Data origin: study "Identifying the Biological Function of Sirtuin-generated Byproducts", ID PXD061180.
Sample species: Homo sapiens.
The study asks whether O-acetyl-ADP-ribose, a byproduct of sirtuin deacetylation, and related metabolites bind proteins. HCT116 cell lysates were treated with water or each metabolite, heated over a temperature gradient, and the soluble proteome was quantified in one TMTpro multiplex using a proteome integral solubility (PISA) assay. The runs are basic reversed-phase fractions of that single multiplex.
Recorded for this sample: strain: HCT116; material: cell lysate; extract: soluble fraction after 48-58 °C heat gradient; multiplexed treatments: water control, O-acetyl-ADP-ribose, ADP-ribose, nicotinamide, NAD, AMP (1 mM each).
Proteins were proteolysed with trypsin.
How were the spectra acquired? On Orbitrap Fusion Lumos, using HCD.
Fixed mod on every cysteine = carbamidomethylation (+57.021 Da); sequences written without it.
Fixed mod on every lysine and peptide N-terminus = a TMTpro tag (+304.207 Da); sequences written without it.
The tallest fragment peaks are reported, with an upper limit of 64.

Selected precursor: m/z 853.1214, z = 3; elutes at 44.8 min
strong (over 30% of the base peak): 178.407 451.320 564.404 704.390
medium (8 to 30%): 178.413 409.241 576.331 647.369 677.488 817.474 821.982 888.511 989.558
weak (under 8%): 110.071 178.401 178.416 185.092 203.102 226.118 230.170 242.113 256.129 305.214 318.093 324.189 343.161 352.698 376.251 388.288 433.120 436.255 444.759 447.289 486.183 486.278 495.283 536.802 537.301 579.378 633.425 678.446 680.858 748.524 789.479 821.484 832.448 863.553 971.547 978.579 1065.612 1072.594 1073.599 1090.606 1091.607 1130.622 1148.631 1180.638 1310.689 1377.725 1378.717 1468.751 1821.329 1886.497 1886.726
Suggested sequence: AAEAGIATTGTEDSDDALLK - 0.99
Mods: only the fixed ones
Molecular formula: C96[13C]14H183N23[15N]4O41
Mass error: +0.3 ppm
Intensity explained: 60%
Bond coverage: 17 of 19
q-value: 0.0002
Neutral mass: 2556.342 Da
Cleavage: one end was not made by the enzyme
Peak identities:
m/z 185.092: internal TT-H2O
m/z 203.102: internal TT
m/z 305.214: cleaved tag
m/z 318.093: internal DSD
m/z 376.251: b1
m/z 433.120: internal DSDD
m/z 447.289: b2
m/z 451.320: y1
m/z 564.404: y2
m/z 576.331: b3
m/z 647.369: b4
m/z 677.488: y3
m/z 704.390: b5
m/z 748.524: y4
m/z 789.479: a6
m/z 817.474: b6
m/z 863.553: y5
m/z 888.511: b7
m/z 971.547: b8-H2O
m/z 978.579: y6
m/z 989.558: b8
m/z 1065.612: y7
m/z 1072.594: b9-H2O
m/z 1073.599: b9-H2O 13C
m/z 1090.606: b9
m/z 1091.607: b9 13C
m/z 1180.638: y8
m/z 1377.725: b12
m/z 1378.717: b12 13C